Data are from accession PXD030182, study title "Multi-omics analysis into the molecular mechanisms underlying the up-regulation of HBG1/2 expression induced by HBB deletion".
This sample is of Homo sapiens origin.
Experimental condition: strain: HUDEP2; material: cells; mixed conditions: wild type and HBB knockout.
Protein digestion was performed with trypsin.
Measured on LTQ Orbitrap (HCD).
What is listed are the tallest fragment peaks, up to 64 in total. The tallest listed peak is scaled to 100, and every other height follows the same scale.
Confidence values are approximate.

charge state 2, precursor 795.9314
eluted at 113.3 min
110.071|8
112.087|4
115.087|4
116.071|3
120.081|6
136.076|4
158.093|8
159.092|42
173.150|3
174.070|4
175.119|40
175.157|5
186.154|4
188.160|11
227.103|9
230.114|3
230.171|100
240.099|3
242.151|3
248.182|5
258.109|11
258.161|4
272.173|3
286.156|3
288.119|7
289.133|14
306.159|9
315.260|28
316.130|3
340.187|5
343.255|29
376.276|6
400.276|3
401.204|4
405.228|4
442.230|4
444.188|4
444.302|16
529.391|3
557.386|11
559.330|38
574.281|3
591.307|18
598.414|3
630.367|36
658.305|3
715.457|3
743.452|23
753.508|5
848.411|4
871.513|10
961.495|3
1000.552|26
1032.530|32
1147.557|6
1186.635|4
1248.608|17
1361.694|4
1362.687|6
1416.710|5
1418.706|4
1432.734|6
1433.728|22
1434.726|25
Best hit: [+229.1629]-ITDAIQEWVMR
Probability correct: 99%
Mods: a TMT 6/10/11-plex tag on the N-terminus
Formula: C68[13C]4H116N17[15N]O20S
Bonds covered: 10 of 10
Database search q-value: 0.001
Measured neutral mass: 1589.848 Da
Peptide ends: one end was not made by the enzyme
Fragment annotation: imm(R-NH3) at 112.087, y1-NH3+ at 158.093, imm(W) at 159.092, y1+ at 175.119, int. QE-CO at 230.114, whole tag at 230.171, int. QE-H2O at 240.099, int. IQ at 242.151, int. QE at 258.109, int. WV-CO at 258.161, int. WV at 286.156, int. TDA at 288.119, y2-NH3+ at 289.133, y2+ at 306.159, a1+ at 315.260, int. EW at 316.130, b1+ at 343.255, int. TDAI at 401.204, y3+ at 405.228, int. AIQE at 442.230, int. QEW at 444.188, b2+ at 444.302, b3+ at 559.330, y9++ at 574.281, y4+ at 591.307, b4+ at 630.367, a5+ at 715.457, b5+ at 743.452, y6+ at 848.411, b6+ at 871.513, y7+ at 961.495, b7+ at 1000.552, y8+ at 1032.530, y9+ at 1147.557, b8+ at 1186.635, y10+ at 1248.608